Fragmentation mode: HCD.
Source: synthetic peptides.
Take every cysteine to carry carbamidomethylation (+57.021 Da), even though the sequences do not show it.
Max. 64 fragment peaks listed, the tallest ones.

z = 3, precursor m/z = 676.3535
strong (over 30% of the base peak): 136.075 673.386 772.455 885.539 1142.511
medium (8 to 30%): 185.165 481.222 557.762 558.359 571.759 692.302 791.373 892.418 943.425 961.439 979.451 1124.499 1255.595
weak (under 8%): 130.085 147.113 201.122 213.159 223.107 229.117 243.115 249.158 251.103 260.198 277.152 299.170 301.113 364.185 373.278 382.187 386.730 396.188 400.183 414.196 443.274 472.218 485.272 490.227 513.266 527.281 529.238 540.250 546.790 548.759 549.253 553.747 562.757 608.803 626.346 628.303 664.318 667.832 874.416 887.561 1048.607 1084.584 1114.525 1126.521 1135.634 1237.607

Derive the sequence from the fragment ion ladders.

The precursor m/z of 676.3535 at charge 3+ translates to a neutral mass of 2026.039 Da.

Here is the y series, read from the C-terminus and starting from water plus a proton (19.018):
y1 147.113: +128.095 = K
y2 260.198: +113.085 = L/I
y3 373.278: +113.080 = L/I
y5 558.359: +185.081 = a mass that would fit A + N, or G + Q
y6 673.386: +115.027 = D
y7 772.455: +99.069 = V
y8 885.539: +113.084 = L/I
y9 1048.607: +163.068 = Y
y10 1135.634: +87.027 = S
From the last y ion to the whole peptide (MH+): 891.41 = an open gap

In the b series, reading runs from the N-terminus and begins at a proton (1.007):
b2 229.117: +228.110 = a mass that would fit D + L/I, or E + V, or M + P
b4 529.238: +300.121 = a mass that would fit H + Y, or N + W
b5 692.302: +163.064 = Y
b6 791.373: +99.071 = V
b7 892.418: +101.045 = T
b8 979.451: +87.033 = S
b9 1142.511: +163.060 = Y
b10 1255.595: +113.084 = L/I

These steps get as far as (228.110 Da)(300.121 Da)YVTSYLVD(185.081 Da)LLK, leaving the gaps open. Each L may be isoleucine.

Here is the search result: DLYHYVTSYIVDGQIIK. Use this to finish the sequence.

DL weighs 228.111, for the gap of 228.110.
YH weighs 300.122, for the gap of 300.121.
GQ weighs 185.080, for the gap of 185.081.
Whole peptide: calculated 2026.041 Da, measured 2026.039.

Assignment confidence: 0.99
Assignments:
147.11  y(1)+
260.20  y(2)+
373.28  y(3)+
558.36  y(5)+
673.39  y(6)+
772.46  y(7)+
386.73  y(7)++
885.54  y(8)+
443.27  y(8)++
1048.61  y(9)+
1135.63  y(10)+
229.12  b(2)+
529.24  b(4)+
692.30  b(5)+
791.37  b(6)+
396.19  b(6)++
892.42  b(7)+
979.45  b(8)+
490.23  b(8)++
1142.51  b(9)+
571.76  b(9)++
1255.60  b(10)+
628.30  b(10)++
130.09  y(1)-NH3+
874.42  b(7)-H2O+
961.44  b(8)-H2O+
481.22  b(8)-H2O++
1124.50  b(9)-H2O+
562.76  b(9)-H2O++
201.12  a(2)+
364.19  a(3)+
1114.53  a(9)+
185.17  int IV-CO
213.16  int IV
223.11  int SY-CO
249.16  int LY-CO
251.10  int SY
277.15  int LY
299.17  int GQI
301.11  int DGQ
400.18  int VDGQ
414.20  int DGQI
136.08  imm. Y